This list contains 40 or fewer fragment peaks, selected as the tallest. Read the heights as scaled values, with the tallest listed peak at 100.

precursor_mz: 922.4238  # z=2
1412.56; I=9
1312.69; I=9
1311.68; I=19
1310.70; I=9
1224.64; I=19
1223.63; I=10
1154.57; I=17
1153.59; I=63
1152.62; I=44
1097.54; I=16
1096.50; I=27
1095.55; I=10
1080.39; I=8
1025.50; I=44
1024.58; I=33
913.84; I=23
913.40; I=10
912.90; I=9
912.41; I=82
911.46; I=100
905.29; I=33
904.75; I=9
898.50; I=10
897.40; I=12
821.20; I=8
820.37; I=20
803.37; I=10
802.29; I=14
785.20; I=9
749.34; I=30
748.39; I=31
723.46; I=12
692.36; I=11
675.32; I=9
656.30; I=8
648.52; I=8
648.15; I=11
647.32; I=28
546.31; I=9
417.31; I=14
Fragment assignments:
* 417.31 = y4
* 546.31 = y5
* 647.32 = y6
* 748.39 = y7
* 911.46 = y8
* 1024.58 = y9
* 1095.55 = y10
* 1152.62 = y11
* 1223.63 = y12
* 1310.70 = y13
* 692.36 = b7
* 749.34 = b8
* 820.37 = b9
* 1096.50 = b11
* 675.32 = b7-17
* 802.29 = b9-18
* 648.15 = y6 iso1
* 821.20 = b9 iso1
* 1097.54 = b11 iso1
Interpretation: AEMTTSAGAIYTTENAGR (near certain)
Modifications: none; Calculated monoisotopic mass: 1842.8418 Da; Precursor error: -4.7 ppm; Share of listed intensity explained: 50%; Cleavages seen: 10 of 17; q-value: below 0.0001; Source protein: Photosynthesis system II assembly factor Ycf48/Hcf136-like domain-containing protein (AB1Y20_020750, A0AB34K0B2); Protein positions: 182-199; Taxon: Prymnesium parvum

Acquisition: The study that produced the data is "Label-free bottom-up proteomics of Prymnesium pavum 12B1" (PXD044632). Organism(s): Prymnesium parvum. Sample details: strain: 12B1; material: lyophilized cell pellet; extract: tryptic peptides (urea/SDS lysate). Protease used: trypsin. These are CID spectra acquired on Orbitrap Fusion. Fragment masses are of low resolution, good to about 0.5 m/z.